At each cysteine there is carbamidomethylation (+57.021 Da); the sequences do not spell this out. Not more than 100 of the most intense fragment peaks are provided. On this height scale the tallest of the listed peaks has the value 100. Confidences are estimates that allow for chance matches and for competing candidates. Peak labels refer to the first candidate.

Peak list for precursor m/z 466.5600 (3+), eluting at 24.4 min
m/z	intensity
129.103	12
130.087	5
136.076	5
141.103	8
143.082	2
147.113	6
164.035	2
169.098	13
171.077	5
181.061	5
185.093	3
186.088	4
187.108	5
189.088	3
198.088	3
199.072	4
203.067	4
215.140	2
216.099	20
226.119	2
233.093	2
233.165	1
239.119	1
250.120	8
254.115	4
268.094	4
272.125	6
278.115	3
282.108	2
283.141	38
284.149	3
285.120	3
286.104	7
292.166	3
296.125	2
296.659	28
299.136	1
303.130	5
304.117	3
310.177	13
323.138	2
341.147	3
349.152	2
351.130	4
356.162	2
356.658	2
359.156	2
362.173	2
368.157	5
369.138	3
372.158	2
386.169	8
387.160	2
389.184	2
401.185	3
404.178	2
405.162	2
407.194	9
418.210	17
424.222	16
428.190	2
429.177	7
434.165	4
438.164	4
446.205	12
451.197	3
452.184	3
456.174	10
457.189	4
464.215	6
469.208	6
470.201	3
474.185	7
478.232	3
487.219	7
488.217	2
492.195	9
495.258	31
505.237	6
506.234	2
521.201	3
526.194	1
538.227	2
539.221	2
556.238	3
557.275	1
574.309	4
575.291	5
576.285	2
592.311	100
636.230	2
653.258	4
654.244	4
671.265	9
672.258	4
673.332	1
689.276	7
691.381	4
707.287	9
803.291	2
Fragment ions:
147.113	y1
310.177	y2
424.222	y3
495.258	y4
592.311	y5
296.659	y5++
691.381	y6
216.099	b2
303.130	b3
404.178	b4
707.287	b7
129.103	y1-H2O
130.087	y1-NH3
292.166	y2-H2O
407.194	y3-NH3
478.232	y4-NH3
198.088	b2-H2O
199.072	b2-NH3
285.120	b3-H2O
286.104	b3-NH3
386.169	b4-H2O
487.219	b5-H2O
689.276	b7-H2O
141.103	internal PA-CO
169.098	internal PA
171.077	internal ST-H2O
186.088	internal AN
189.088	internal ST
203.067	internal SD
250.120	internal NY-CO
278.115	internal NY
283.141	internal PAN
304.117	internal TSD
349.152	internal ANY
405.162	internal TTSD
446.205	internal PANY
136.076	imm Y
Putative IDs:
1. SQSTTSDVPANYK (prob. 90%)
Modified residues: none | Formula: C58H92N16O24 | Mass error: +8.0 ppm | Bonds covered: 9 of 12 | Stretches of unproven order: S1-Q2, T5-D7

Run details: Species sampled: Homo sapiens. The protein sample was treated with trypsin for digestion. Fragmentation = HCD.